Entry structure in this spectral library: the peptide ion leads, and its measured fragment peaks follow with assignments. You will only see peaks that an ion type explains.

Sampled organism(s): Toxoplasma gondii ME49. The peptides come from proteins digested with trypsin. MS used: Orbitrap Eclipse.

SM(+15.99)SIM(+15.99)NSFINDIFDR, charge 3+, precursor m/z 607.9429
120.081: 47 imm(F)
175.119: 28 y1
201.124: 4 internal-SI
202.083: 3 internal-NS
228.134: 3 internal-IN
230.077: 5 internal-ND
235.075: 11 b2
262.086: 4 internal-M(+15.99)N
273.120: 3 y2-NH3
290.147: 7 y2
304.097: 6 b3-H2O
322.107: 5 b3
343.162: 8 internal-IND
348.160: 3 internal-M(+15.99)SI
349.120: 4 internal-M(+15.99)NS
407.196: 3 a4
417.181: 8 b4-H2O
420.189: 6 y3-NH3
435.193: 6 b4
437.215: 35 y3
462.202: 3 internal-SIM(+15.99)N
490.231: 3 internal-FIND
496.185: 3 internal-M(+15.99)NSF
550.300: 42 y4
582.230: 10 b5
648.300: 3 y5-NH3
665.327: 33 y5
696.272: 8 b6
762.343: 15 y6-NH3
765.293: 12 b7-H2O
779.369: 100 y6
783.304: 9 b7
866.379: 3 b8-CH4SO
875.427: 8 y7-NH3
892.452: 46 y7
912.364: 4 b8-H2O
913.350: 8 b8-NH3
930.369: 4 b8
1022.496: 4 y8-NH3
1039.519: 15 y8
Estimated confidence: 99%

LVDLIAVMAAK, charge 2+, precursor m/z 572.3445
86.096: 39 imm(L/I)
129.102: 4 y1-H2O
147.113: 4 y1
185.165: 85 a2
199.181: 14 internal-LI-CO
200.139: 3 y2-H2O
201.123: 5 y2-NH3
213.160: 23 b2
218.150: 6 y2
227.175: 15 internal-LI
229.118: 7 internal-DL
289.187: 11 y3
302.153: 4 internal-AVM
328.187: 46 b3
342.203: 10 internal-DLI
373.191: 6 internal-AVMA
413.239: 11 internal-DLIA
420.227: 18 y4
441.270: 5 b4
519.296: 12 y5
590.333: 44 y6
703.417: 38 y7
816.502: 15 y8
931.526: 100 y9
1030.588: 13 y10
Estimated confidence: 99%

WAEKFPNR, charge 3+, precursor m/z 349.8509
84.044: 4 imm(E-H2O)
84.081: 24 imm(K-NH3)
102.055: 7 imm(E)
112.087: 4 imm(R-NH3)
120.081: 100 imm(F)
158.094: 15 y1-NH3
159.092: 44 imm(W)
175.119: 35 y1
193.611: 7 y3²⁺
272.136: 9 y2-NH3
289.163: 9 y2
368.204: 4 y3-H2O
369.190: 14 y3-NH3
386.215: 66 y3
476.250: 4 internal-AEKF
516.258: 4 y4-NH3
533.283: 36 y4
661.377: 15 y5
Estimated confidence: 99%

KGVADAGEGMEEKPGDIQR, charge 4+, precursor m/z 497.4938
175.119: 23 y1
257.140: 8 y4-H2O²⁺
356.235: 9 b4
416.262: 16 y3
471.258: 23 b5
514.264: 20 y4-NH3
527.275: 25 y9-H2O²⁺
542.300: 15 b6
588.308: 13 y5
599.317: 28 b7
630.311: 15 y11²⁺
685.363: 100 y6
785.381: 17 b9
898.405: 11 b10-H2O
Estimated confidence: 99%